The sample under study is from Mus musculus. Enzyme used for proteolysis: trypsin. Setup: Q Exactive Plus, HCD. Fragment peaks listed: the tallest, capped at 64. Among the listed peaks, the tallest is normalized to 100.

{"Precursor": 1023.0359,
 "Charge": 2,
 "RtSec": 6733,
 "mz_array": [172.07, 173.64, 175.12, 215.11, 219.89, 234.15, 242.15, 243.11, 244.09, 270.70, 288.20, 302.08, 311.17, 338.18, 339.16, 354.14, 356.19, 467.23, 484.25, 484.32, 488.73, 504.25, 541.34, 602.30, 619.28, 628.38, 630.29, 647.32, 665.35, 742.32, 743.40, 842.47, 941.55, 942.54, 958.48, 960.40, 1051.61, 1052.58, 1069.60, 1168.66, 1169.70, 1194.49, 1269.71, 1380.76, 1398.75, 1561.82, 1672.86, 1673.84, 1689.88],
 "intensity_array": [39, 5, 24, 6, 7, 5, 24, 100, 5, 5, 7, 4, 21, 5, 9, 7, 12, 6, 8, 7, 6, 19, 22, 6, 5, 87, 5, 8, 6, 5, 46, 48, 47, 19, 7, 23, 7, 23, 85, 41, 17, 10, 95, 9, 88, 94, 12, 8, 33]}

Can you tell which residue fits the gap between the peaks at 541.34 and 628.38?
The spacing of 87.04 matches serine (S), whose residue mass is 87.03.

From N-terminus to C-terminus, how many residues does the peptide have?
19 residues.

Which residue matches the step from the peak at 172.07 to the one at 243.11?
The peaks are 71.04 apart, matching alanine (A) with residue mass 71.04.

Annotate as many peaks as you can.
b2 172.07, y1 175.12, a3 215.11, LQ internal 242.15, b3 243.11, y2 288.20, b4-H2O 338.18, b4-NH3 339.16, b4 356.19, b5-NH3 467.23, b5 484.25, y4 484.32, y5 541.34, y6 628.38, b6-NH3 630.29, b6 647.32, y7 743.40, y8 842.47, y10-NH3 1052.58, y10 1069.60, y11 1168.66, y12 1269.71, y13 1398.75, y14 1561.82, y15-NH3 1672.86, y15 1689.88

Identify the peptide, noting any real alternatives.
1) GNALQYETVQVVDSGPVLR, probability 0.99